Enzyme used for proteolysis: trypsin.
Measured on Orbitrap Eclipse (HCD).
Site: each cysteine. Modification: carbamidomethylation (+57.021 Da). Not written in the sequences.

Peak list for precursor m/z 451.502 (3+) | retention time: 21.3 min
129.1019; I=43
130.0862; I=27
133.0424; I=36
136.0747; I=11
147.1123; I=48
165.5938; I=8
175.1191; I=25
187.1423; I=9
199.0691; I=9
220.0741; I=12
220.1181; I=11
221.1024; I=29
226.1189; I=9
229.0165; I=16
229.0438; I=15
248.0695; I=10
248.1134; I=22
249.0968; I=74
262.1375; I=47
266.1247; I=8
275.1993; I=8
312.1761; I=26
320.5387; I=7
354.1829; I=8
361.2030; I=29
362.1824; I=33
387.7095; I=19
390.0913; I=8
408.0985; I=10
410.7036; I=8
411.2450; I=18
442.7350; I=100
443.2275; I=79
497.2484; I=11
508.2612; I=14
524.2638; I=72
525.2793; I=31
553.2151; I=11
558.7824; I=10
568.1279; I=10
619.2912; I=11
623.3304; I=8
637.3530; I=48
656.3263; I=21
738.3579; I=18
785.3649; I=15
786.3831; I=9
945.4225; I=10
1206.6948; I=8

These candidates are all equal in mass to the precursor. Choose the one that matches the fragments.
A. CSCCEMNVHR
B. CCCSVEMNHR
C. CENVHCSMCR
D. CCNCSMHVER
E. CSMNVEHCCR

Option: A; peptide: CSCCEMNVHR. The b and y ion matches total 10 for A, 4 for B, 2 for C, 1 for D and 3 for E.

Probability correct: 99%
Peak annotations:
mz,ion
175.1191,y1
312.1761,y2
411.2450,y3
525.2793,y4
656.3263,y5
785.3649,y6
553.2151,y8(2+)
248.0695,b2
408.0985,b3
568.1279,b4
508.2612,y4-17
390.0913,b3-18
133.0424,a1
220.0741,a2